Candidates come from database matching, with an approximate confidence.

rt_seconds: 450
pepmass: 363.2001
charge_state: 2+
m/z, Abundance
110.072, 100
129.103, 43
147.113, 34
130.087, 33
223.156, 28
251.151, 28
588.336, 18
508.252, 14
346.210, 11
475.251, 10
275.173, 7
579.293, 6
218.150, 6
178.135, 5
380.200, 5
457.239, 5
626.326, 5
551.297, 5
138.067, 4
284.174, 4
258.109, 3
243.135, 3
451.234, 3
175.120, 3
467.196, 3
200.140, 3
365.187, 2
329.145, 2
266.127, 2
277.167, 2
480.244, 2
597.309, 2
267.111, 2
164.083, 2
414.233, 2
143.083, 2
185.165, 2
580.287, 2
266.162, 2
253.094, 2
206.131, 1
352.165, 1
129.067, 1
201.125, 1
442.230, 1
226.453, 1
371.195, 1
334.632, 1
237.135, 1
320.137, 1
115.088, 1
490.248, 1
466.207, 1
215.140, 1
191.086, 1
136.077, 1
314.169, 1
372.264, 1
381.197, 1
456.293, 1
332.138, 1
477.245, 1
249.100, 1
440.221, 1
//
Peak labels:
147.113,y1
218.150,y2
275.173,y3
346.210,y4
475.251,y5
588.336,y6
251.151,b2
380.200,b3
451.234,b4
508.252,b5
579.293,b6
129.103,y1-18
130.087,y1-17
200.140,y2-18
201.125,y2-17
457.239,y5-18
490.248,b5-18
223.156,a2
551.297,a6
129.067,int. AG
215.140,int. LE-28
243.135,int. LE
258.109,int. EAG
314.169,int. LEA
329.145,int. EAGA
371.195,int. LEAG
110.072,immonium H
Rank 1: HLEAGAK
Confidence in the match: high
PTMs: none | Elemental formula: C31H52N10O10 | Theoretical neutral mass: 724.3868 Da | Mass error: -1.6 ppm | Order not fixed by the main ion series: none

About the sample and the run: Proteolytic enzyme: trypsin. Fragmentation by HCD.